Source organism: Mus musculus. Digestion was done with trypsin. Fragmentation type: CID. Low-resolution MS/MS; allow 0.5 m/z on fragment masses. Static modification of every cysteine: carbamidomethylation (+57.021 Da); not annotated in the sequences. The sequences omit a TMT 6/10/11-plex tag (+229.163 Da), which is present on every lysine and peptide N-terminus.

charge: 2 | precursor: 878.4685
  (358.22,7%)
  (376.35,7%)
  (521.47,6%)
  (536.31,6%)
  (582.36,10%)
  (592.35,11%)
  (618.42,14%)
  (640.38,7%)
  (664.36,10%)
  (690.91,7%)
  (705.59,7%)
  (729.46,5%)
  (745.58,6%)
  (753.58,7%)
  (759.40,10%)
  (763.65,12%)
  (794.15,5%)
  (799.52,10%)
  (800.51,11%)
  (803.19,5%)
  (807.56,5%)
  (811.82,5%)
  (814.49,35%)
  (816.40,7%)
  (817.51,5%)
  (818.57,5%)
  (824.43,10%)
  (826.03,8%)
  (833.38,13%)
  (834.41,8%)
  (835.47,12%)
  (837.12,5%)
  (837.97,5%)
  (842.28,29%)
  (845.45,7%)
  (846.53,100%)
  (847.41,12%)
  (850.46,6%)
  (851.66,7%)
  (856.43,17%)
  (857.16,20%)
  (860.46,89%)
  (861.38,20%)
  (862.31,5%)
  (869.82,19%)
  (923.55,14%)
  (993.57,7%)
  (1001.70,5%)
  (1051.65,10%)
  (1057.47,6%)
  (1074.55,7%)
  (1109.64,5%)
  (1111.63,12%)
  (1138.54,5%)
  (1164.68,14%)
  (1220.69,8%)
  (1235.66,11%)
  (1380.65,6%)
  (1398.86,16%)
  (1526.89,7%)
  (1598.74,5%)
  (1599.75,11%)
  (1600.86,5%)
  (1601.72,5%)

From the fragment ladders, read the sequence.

Precursor m/z 878.4685 at 2+ works out to 1754.922 Da neutral mass.

In the y series, reading runs from the C-terminus and begins at water plus a proton (19.018):
y1 376.35: +357.33 = K(+229.16)
y2 536.31: +159.96 = C(+57.02)
y3 664.36: +128.05 = Q
y4 763.65: +99.29 = V
y5 923.55: +159.90 = C(+57.02)
y6 1051.65: +128.10 = Q
y7 1164.68: +113.03 = L/I
y8 1235.66: +70.98 = A
y9 1398.86: +163.20 = Y
Interval from the last y ion to the full peptide (MH+): 357.07 = Q with the terminal +229.16

From the N-terminus, the b series, with one proton (1.007) as its origin:
b1 358.22: +357.21 = Q with the terminal +229.16
b2 521.47: +163.25 = Y
b3 592.35: +70.88 = A
b4 705.59: +113.24 = L/I
b5 833.38: +127.79 = Q
b6 993.57: +160.19 = C(+57.02)
b8 1220.69: +227.12 = a mass that would fit A + R, or L/I + N, or Q + V
b9 1380.65: +159.96 = C(+57.02)
Subtract the last b ion from the whole peptide (MH+, less water): 357.27 = K(+229.16)

For the matched peptide, QYALQCVQCK, the calculated mass is 1754.921 Da. Caveat: nothing in these steps tells L from I.

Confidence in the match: firm, 99%
Interpreted peaks:
ion	m/z
b1	358.22
y1	376.35
b2	521.47
y2	536.31
b3	592.35
y8++	618.42
y3	664.36
b4	705.59
y4	763.65
b5-NH3	816.40
b5	833.38
b5 M+1	834.41
prec-H2O++	869.82
y5	923.55
b6	993.57
y6	1051.65
b7-H2O	1074.55
y7	1164.68
b8	1220.69
y8	1235.66
b9	1380.65
y9	1398.86